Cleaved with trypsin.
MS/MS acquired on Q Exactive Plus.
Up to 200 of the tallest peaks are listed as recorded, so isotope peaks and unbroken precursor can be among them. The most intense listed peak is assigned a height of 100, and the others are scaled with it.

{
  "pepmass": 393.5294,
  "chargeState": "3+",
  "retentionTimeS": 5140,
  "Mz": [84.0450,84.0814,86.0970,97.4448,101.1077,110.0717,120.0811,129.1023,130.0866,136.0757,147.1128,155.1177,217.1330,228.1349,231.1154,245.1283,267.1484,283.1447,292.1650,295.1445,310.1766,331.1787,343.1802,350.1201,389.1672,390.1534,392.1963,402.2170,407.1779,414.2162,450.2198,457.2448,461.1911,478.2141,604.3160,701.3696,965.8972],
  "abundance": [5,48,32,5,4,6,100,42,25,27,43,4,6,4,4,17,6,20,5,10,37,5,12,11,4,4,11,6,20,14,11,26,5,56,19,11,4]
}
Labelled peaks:
| m/z | ion |
|---|---|
| 84.0814 | immonium K-NH3 |
| 101.1077 | a1 |
| 120.0811 | immonium F |
| 129.1023 | y1-H2O |
| 130.0866 | y1-NH3 |
| 136.0757 | immonium Y |
| 147.1128 | y1 |
| 217.1330 | internal PF-CO |
| 245.1283 | internal PF |
| 267.1484 | internal FF-CO |
| 292.1650 | y2-H2O |
| 295.1445 | internal FF |
| 310.1766 | y2 |
| 343.1802 | b3-CH4SO |
| 350.1201 | internal MM(ox)A |
| 389.1672 | b3-H2O |
| 390.1534 | b3-NH3 |
| 392.1963 | internal PFF |
| 407.1779 | b3 |
| 414.2162 | b4-CH4SO |
| 450.2198 | a4 |
| 457.2448 | y3 |
| 461.1911 | b4-NH3 |
| 478.2141 | b4 |
| 604.3160 | y4 |
| 701.3696 | y5 |
Ranking: {"KMM(ox)APFFYK": "moderate, 65%", "KM(ox)MAPFFYK": "very low, 30%"}
Precursor neutral mass: 1177.566 Da